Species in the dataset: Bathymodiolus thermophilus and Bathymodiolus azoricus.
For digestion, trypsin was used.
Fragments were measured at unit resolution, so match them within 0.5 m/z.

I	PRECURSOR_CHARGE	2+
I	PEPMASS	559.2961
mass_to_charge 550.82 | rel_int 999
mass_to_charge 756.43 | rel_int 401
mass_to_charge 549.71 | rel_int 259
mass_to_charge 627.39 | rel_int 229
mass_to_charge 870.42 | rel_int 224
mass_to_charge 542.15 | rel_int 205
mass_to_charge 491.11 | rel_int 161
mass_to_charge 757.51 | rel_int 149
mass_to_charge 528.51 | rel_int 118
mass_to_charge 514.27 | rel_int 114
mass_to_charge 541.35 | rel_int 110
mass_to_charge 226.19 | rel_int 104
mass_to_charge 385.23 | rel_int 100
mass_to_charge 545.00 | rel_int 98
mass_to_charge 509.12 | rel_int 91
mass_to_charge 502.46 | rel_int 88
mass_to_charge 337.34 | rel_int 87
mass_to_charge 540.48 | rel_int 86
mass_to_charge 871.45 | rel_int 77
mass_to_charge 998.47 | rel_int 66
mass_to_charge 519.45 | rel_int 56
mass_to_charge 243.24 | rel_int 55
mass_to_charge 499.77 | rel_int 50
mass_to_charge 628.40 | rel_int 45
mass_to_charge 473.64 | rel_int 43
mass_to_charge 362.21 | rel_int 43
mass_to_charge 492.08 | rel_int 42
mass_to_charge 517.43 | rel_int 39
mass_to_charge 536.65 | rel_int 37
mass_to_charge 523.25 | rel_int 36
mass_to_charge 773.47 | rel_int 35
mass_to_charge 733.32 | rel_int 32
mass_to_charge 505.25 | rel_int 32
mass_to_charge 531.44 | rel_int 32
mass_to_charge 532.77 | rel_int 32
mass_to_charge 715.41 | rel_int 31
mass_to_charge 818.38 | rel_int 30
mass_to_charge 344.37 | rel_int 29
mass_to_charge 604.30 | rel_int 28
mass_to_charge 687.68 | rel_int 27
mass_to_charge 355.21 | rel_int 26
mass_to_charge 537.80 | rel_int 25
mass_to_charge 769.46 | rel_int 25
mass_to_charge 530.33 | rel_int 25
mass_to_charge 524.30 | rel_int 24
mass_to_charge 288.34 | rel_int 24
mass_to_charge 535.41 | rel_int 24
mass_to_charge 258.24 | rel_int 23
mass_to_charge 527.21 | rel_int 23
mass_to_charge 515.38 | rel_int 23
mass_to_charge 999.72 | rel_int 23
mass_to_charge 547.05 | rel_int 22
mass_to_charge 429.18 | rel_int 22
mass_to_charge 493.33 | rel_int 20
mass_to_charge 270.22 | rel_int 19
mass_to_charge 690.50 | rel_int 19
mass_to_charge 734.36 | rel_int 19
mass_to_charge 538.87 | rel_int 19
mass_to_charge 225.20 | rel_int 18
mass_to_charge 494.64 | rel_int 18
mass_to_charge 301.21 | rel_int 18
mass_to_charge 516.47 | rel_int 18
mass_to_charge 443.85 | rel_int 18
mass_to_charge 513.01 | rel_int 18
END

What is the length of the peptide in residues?
Its length is 9 residues.

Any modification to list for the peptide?
No.

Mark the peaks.
ion	m/z
b2	270.22
y3	362.21
b3	385.23
y4	491.11
y4+i	492.08
b4	514.27
b4+i	515.38
y5	604.30
b5	627.39
b5+i	628.40
y6-H2O	715.41
y6	733.32
y6+i	734.36
b6	756.43
b6+i	757.51
b7	870.42
b7+i	871.45
b8	998.47

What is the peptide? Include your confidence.
RLDEIENKT, probability 0.99